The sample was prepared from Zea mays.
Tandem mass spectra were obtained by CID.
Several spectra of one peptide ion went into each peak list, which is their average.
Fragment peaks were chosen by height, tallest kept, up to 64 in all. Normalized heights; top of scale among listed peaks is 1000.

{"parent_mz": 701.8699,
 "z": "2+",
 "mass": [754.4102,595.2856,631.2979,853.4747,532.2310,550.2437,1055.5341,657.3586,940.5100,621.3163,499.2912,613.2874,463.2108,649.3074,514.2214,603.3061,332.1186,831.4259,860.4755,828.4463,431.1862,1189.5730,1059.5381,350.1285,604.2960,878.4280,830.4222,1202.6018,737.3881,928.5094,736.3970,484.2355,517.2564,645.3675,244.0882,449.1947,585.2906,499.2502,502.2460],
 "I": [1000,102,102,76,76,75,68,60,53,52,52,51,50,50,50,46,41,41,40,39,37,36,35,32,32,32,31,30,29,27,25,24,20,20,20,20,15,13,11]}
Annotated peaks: 499.2912 = y4 | 657.3586 = y6 | 754.4102 = y7 | 853.4747 = y8 | 940.5100 = y9 | 1055.5341 = y10 | 1202.6018 = y11 | 463.2108 = b4 | 550.2437 = b5 | 649.3074 = b6 | 736.3970 = y7-H2O | 737.3881 = y7-NH3 | 532.2310 = b5-H2O | 631.2979 = b6-H2O | 621.3163 = a6 | 332.1186 = internal FDS-H2O | 350.1285 = internal FDS | 449.1947 = internal FDSV
Best hit: SLFDSVPGTPVQR (almost certain, 99%)
Formula: C62H99N17O20; Theoretical neutral mass: 1401.7252 Da; Share of listed intensity explained: 72%; Backbone bonds with an ion: 7 of 12; Stretches of unproven order: S1-L2, G8-T9, P10-R13